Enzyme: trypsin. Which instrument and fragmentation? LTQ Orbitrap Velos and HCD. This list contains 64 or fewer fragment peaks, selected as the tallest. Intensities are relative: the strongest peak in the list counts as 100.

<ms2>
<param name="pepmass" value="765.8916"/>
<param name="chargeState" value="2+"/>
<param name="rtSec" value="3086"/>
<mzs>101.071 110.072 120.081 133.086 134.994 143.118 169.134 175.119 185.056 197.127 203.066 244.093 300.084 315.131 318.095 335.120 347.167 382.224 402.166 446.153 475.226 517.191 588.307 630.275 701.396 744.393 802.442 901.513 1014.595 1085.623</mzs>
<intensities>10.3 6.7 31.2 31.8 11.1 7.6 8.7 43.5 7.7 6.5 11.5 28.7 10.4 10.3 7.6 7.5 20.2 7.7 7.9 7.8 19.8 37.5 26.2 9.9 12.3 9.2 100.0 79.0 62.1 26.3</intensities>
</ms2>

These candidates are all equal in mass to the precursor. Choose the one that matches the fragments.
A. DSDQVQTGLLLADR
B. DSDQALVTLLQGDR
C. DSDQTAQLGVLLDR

Candidate B, DSDQALVTLLQGDR. The matched b and y ions number 5 for A, 14 for B and 5 for C.

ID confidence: 0.99
Ions assigned: 175.119 -> y1; 347.167 -> y3; 475.226 -> y4; 588.307 -> y5; 701.396 -> y6; 802.442 -> y7; 901.513 -> y8; 1014.595 -> y9; 1085.623 -> y10; 203.066 -> b2; 318.095 -> b3; 446.153 -> b4; 517.191 -> b5; 630.275 -> b6; 185.056 -> b2-H2O; 300.084 -> b3-H2O; 244.093 -> int. DQ; 315.131 -> int. DQA; 101.071 -> Imm-Q